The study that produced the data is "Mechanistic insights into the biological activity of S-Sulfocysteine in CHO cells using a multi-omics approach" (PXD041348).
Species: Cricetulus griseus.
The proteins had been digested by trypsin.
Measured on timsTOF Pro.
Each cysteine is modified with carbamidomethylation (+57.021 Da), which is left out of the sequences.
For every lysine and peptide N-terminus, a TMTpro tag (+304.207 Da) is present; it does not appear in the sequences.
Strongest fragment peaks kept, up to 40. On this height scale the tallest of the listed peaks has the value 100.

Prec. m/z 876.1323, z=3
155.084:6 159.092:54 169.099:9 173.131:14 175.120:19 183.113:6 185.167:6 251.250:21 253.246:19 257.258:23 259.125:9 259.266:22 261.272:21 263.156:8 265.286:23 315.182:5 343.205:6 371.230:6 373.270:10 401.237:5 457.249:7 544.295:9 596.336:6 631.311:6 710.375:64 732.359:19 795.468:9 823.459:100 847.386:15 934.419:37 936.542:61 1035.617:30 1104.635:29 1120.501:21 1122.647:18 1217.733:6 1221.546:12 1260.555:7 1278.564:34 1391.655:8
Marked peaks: y1 175.120, y3 343.205, y5 457.249, y7 631.311, y8 732.359, y9 847.386, y10 934.419, y11 1120.501, y12 1221.546, y13 1278.564, y14 1391.655, b3 596.336, b4 710.375, b5 823.459, b6 936.542, b7 1035.617, b8 1122.647, y13-H2O 1260.555, b8-H2O 1104.635, b9-H2O 1217.733, a5 795.468, int(SLLG) 371.230, imm(W) 159.092
Best candidate: FSGNLLVSLLGTWSDTSSGGPAR (99%)
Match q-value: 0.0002
Neutral mass: 2625.375 Da